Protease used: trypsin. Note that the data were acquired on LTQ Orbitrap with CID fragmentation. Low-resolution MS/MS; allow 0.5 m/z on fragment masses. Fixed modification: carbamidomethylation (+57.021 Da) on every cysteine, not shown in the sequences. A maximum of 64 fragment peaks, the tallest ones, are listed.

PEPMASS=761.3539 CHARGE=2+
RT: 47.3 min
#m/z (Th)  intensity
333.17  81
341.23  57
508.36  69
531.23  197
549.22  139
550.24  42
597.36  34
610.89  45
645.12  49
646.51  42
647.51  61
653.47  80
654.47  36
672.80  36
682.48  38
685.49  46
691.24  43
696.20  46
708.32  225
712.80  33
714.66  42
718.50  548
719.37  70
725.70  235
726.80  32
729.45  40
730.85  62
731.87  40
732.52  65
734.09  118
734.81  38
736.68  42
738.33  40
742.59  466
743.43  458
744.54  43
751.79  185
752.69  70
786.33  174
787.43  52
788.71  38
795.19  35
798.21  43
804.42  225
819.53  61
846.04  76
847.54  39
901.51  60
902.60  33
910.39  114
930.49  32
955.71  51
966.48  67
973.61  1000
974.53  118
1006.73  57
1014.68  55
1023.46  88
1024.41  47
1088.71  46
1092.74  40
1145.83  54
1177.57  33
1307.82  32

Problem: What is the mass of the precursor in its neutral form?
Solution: 1520.693 Da, obtained as 2 × (m/z − 1.00728).

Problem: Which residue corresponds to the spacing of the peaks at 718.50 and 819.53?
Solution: gap=101.03; residue=threonine (T); residue mass=101.05

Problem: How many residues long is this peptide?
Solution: The peptide is 14 residues long.

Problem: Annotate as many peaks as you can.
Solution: 973.61: y(9), 718.50: y(6), 804.42: b(8), 531.23: b(5)-H2O, 786.33: b(8)-H2O, 549.22: b(5), 974.53: y(9) iso1, 653.47: y(12) 2+, 719.37: y(6) iso1, 508.36: y(4), 819.53: y(7), 901.51: b(9), 787.43: b(8)-H2O iso1, 1088.71: y(10), 550.24: b(5) iso1, 902.60: b(9) iso1, 1177.57: b(11)

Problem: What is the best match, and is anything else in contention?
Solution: {"ESCGDPGTPLYGIR": "near certain"}

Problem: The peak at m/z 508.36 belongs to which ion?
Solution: Identity of m/z 508.36: y(4) - the last 4 residues (YGIR), charge 1+.